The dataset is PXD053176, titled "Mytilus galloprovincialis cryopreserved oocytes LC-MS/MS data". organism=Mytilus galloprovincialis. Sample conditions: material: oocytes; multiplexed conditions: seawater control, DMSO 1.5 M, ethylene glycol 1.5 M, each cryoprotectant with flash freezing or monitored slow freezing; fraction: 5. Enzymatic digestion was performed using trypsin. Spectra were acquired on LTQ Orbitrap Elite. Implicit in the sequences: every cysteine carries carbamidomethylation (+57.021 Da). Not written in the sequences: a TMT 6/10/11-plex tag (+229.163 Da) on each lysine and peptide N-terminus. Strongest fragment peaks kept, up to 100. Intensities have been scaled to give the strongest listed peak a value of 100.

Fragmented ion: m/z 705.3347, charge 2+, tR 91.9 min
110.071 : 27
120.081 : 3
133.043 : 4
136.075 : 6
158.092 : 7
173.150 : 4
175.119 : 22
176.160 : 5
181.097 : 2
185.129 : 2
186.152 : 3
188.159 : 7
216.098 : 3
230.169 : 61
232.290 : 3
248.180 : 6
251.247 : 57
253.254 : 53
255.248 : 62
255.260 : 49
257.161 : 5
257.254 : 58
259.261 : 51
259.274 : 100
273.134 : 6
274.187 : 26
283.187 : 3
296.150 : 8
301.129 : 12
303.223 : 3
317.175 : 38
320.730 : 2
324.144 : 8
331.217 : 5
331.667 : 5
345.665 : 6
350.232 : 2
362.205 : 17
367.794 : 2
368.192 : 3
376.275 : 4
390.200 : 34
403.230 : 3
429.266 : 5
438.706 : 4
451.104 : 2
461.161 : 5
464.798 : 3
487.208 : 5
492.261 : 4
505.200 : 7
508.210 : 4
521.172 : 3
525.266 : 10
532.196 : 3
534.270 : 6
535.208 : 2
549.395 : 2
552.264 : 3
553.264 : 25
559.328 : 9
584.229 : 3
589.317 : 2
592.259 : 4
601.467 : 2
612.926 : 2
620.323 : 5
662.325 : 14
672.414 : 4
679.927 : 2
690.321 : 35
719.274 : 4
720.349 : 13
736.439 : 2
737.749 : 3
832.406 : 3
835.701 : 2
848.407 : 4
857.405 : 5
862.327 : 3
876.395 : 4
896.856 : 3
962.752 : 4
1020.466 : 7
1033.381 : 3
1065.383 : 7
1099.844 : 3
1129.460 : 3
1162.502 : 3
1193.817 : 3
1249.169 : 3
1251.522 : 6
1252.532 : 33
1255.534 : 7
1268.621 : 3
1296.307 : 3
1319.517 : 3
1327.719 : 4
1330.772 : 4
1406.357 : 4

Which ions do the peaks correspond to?
175.119: y1; 274.187: y2; 403.230: y3; 534.270: y4; 720.349: y5; 857.405: y6; 1020.466: y7; 390.200: b1; 553.264: b2; 690.321: b3; 876.395: b4; 438.706: b4++; 158.092: y1-NH3; 257.161: y2-NH3; 362.205: a1; 525.266: a2; 662.325: a3; 848.407: a4; 487.208: int(YHW); 584.229: int(HWME); 110.071: immonium H; 133.043: immonium C(cam); 136.075: immonium Y; 230.169: whole tag

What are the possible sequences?
CYHWMEVR, probability 0.99

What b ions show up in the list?
b1, b2, b3 and b4.

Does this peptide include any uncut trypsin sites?
No site was missed.

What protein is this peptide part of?
Metalloendopeptidase (MGAL_10B008861, A0A8B6E1G7), residues 203 to 210 (shared; other genes: 1).